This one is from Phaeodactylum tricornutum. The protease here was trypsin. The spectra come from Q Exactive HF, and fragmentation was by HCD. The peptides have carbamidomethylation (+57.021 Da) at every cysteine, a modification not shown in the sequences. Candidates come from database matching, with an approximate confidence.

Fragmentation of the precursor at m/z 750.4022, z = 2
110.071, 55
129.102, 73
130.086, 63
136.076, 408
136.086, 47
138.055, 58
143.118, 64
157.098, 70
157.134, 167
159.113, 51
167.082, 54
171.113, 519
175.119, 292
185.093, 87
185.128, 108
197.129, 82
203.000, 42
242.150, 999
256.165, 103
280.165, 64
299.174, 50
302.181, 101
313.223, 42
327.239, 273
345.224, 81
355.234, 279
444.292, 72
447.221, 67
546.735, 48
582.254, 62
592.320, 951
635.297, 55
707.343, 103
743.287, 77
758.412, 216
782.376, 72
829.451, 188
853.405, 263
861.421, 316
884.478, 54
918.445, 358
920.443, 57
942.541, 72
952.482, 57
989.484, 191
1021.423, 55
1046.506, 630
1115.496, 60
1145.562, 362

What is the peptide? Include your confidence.
1. VAAIVGAGPGN[Deamidated]GAAFAR, probability 0.98

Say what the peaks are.
129.10 (int(VG-CO)), 143.12 (a2), 157.10 (int(VG)), 157.13 (int(AI-CO)), 171.11 (b2), 175.12 (y1), 185.13 (int(AI)), 242.15 (b3), 256.17 (int(AAI)), 327.24 (a4), 355.23 (b4), 592.32 (y6), 707.34 (y7), 861.42 (y9), 918.45 (y10), 989.48 (y11), 1046.51 (y12), 1145.56 (y13)

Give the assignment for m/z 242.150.
The ion b3 gives the peak at m/z 242.150; it corresponds to the first 3 residues (VAA), charge 1+.

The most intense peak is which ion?
The signal at m/z 242.150 is annotated b3: the first 3 residues (VAA), charge 1+.